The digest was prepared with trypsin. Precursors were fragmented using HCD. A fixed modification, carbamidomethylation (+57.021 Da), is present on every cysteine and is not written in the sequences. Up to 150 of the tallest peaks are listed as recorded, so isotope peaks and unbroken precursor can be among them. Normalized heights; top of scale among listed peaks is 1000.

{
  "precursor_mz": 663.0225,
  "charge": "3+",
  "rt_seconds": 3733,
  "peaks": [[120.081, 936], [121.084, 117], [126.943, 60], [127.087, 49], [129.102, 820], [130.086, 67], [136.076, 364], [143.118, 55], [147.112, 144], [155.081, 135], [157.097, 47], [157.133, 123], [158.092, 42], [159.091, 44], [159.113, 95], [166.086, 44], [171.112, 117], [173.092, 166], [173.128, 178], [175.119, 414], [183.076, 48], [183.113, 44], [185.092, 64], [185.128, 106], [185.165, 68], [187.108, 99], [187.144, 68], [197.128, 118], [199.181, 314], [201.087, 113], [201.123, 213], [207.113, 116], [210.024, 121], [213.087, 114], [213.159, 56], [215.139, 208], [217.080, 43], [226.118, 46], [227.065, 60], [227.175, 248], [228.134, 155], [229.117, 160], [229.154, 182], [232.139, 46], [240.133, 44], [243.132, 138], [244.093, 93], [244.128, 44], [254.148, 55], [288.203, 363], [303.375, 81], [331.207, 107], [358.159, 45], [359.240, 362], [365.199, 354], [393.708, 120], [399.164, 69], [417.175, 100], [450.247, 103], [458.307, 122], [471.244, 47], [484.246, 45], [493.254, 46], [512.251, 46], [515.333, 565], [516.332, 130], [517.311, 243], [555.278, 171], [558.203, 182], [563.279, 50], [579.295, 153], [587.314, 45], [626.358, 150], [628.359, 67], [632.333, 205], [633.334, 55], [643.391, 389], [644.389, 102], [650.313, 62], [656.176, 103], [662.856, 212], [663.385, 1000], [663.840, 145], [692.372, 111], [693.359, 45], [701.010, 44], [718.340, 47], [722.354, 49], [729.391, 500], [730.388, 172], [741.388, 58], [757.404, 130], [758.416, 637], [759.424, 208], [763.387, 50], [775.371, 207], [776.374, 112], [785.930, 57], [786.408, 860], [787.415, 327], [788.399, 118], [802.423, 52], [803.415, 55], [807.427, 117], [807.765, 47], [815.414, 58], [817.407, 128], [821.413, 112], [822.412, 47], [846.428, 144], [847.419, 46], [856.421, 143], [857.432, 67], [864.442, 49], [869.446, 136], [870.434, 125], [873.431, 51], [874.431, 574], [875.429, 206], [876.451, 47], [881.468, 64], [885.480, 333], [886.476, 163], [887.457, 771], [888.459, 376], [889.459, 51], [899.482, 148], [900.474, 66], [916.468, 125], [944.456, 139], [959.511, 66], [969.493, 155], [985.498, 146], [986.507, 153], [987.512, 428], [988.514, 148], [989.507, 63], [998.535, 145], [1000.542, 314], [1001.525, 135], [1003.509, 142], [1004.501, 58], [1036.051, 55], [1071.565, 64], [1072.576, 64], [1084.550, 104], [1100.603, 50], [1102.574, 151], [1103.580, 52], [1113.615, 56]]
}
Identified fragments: 136.076: imm(Y), 158.092: y(1)-NH3, 175.119: y(1), 197.128: a(2), 207.113: b(2)-H2O, 228.134: int. GVA, 288.203: y(2), 358.159: int. LED, 359.240: y(3), 458.307: y(4), 471.244: int. LLED, 515.333: y(5), 516.332: y(5) isotope, 555.278: b(5), 626.358: y(6)-NH3, 643.391: y(6), 644.389: y(6) isotope, 718.340: b(6), 741.388: y(7)-NH3, 758.416: y(7), 759.424: y(7) isotope, 775.371: b(7), 776.374: b(7) isotope, 856.421: b(8)-H2O, 857.432: b(8)-H2O isotope, 869.446: y(8)-H2O, 870.434: y(8)-NH3, 874.431: b(8), 875.429: b(8) isotope, 887.457: y(8), 888.459: y(8) isotope, 889.459: y(8) 2nd isotope, 969.493: b(9)-H2O, 987.512: b(9), 988.514: b(9) isotope, 1000.542: y(9), 1100.603: b(10), 1113.615: y(10)
Proposed peptide: Q[Ammonia-loss]ISKDYGVLLEDQGVALR - leaning
Measured neutral mass: 1986.046 Da